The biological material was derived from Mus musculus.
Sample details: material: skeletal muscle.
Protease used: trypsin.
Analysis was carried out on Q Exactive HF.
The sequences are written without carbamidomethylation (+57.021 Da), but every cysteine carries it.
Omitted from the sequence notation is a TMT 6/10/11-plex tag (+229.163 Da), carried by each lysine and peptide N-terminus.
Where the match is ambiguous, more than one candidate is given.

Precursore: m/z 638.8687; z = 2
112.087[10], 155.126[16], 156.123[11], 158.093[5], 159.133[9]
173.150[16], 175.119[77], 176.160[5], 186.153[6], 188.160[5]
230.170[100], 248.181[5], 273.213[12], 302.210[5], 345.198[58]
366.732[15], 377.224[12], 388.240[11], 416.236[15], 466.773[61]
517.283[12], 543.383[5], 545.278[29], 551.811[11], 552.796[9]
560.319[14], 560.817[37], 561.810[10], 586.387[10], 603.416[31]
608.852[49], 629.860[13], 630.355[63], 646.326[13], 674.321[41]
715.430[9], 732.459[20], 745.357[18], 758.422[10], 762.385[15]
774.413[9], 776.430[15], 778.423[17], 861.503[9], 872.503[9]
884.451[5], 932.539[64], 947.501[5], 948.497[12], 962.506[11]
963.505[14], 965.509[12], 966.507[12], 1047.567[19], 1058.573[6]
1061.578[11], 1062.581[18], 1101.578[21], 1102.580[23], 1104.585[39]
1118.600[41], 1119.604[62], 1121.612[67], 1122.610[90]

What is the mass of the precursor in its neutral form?
1275.723 Da. Working: subtract the proton mass 1.00728 from the m/z, then multiply by 2.

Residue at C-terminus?
Arginine, symbol R.

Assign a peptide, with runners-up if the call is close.
DAEEAKR
Confidence in the match: firm

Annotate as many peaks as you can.
* 175.119 = y1
* 603.416 = y3
* 732.459 = y4
* 366.732 = y4 2+
* 861.503 = y5
* 932.539 = y6
* 466.773 = y6 2+
* 345.198 = b1
* 416.236 = b2
* 545.278 = b3
* 674.321 = b4
* 745.357 = b5
* 551.811 = b6 2+
* 158.093 = y1-NH3
* 586.387 = y3-NH3
* 715.430 = y4-NH3
* 388.240 = a2
* 517.283 = a3
* 646.326 = a4
* 629.860 = precursor-H2O 2+
* 630.355 = precursor-NH3 2+
* 112.087 = immonium R-NH3
* 230.170 = intact tag

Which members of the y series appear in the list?
y1, y3, y4, y5 and y6.

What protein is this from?
Aspartate aminotransferase, mitochondrial (Got2, P05202), residues 297 to 303; number of other genes with the same peptide: 1.

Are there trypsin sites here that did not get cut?
1, located after K6.

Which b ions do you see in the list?
b1, b2, b3, b4, b5 and b6.